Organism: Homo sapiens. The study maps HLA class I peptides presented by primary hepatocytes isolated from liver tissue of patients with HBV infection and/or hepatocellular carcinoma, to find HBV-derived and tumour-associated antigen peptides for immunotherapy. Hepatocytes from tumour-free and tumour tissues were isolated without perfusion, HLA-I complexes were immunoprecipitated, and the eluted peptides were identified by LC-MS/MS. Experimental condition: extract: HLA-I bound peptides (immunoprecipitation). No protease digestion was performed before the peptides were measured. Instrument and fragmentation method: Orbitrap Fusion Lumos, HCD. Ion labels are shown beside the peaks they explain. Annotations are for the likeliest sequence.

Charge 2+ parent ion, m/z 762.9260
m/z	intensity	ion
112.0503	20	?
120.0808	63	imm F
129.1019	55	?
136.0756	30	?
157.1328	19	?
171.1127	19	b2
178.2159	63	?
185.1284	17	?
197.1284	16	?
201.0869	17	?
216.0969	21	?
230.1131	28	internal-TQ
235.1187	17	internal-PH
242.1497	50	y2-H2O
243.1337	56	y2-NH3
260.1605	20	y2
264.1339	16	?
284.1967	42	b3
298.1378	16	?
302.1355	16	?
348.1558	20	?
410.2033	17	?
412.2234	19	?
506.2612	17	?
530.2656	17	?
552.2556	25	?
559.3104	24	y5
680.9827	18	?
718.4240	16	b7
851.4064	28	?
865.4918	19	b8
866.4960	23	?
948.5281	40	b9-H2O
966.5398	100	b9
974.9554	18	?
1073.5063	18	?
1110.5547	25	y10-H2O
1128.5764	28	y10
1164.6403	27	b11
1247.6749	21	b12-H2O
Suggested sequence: LGLLPHSFTPTTQL (very high)
Modifications: none | Chemical formula: C71H113N17O20 | Monoisotopic mass: 1523.8348 Da | Explained intensity: 53% | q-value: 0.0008 | Measured neutral mass: 1523.837 Da